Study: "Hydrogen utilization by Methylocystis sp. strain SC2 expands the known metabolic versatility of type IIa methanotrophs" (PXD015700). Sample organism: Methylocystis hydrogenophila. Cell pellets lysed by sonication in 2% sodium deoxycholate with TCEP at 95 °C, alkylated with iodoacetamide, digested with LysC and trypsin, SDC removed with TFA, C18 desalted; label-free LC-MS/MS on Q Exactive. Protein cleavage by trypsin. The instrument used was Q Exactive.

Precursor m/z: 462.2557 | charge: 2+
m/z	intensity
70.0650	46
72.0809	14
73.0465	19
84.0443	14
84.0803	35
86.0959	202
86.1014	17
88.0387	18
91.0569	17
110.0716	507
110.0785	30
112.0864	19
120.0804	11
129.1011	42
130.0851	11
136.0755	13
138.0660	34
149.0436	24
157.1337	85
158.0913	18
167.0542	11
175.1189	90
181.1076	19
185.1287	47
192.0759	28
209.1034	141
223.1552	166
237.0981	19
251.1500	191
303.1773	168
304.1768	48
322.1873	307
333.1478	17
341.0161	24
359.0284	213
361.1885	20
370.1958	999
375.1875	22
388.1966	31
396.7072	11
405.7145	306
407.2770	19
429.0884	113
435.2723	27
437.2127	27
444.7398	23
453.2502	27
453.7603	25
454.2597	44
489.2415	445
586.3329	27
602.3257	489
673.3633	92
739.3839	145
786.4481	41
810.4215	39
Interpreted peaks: 175.1189 -> y1 +R, 303.1773 -> y2 +Q, 489.2415 -> y4 +GE, 602.3257 -> y5 +L, 739.3839 -> y6 +H, 370.1958 -> y6²⁺, 810.4215 -> y7 +A, 405.7145 -> y7²⁺, 185.1287 -> b2 +IA, 322.1873 -> b3 +H, 435.2723 -> b4 +L, 158.0913 -> y1-NH3, 361.1885 -> y6-H2O²⁺, 396.7072 -> y7-H2O²⁺, 304.1768 -> b3-H2O, 157.1337 -> a2, 407.2770 -> a4, 453.2502 -> prec-H2O²⁺, 181.1076 -> int. AH-CO, 209.1034 -> int. AH, 223.1552 -> int. HL-CO, 251.1500 -> int. HL, 437.2127 -> int. HLGE, 84.0443 -> imm. E-H2O, 86.0959 -> imm. L/I, 110.0716 -> imm. H, 112.0864 -> imm. R-NH3
Suggested sequence: IAHLGEQR [0.99]
Modifications: none
Chemical formula: C39H66N14O12
Calculated mass: 922.4985 Da
Matched intensity: 81%
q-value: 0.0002
Order taken from the database: G5-E6